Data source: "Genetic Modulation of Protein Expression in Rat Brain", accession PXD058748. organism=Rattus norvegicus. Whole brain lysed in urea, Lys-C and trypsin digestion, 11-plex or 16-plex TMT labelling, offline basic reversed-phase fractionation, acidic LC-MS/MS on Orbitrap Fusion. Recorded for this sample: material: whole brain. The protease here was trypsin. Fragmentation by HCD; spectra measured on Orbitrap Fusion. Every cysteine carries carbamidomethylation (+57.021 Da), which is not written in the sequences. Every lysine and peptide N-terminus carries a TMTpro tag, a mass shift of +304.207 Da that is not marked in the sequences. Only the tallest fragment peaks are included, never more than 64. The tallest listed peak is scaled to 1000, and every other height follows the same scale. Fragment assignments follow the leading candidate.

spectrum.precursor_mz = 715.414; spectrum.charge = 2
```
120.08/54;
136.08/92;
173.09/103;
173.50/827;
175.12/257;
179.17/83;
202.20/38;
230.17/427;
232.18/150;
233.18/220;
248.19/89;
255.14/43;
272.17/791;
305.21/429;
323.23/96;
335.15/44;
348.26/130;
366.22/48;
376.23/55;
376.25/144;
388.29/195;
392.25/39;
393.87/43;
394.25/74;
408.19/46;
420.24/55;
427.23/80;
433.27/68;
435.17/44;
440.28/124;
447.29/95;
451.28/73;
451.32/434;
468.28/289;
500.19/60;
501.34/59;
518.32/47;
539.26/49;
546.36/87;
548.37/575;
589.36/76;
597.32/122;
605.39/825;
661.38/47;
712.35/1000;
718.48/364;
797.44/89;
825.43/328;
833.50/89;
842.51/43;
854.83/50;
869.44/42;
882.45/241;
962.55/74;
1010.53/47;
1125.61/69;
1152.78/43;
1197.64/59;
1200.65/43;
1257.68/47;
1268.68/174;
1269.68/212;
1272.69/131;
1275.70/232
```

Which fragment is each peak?
451.32 is y1; 548.37 is y2; 605.39 is y3; 718.48 is y4; 833.50 is y5; 962.55 is y6; 468.28 is b1; 597.32 is b2; 712.35 is b3; 825.43 is b4; 882.45 is b5; 440.28 is a1; 797.44 is a4; 136.08 is imm(Y); 305.21 is whole tag

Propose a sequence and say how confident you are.
YEDIGPK
Probability correct: 99%
Runners-up: -

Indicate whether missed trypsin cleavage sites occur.
No missed sites.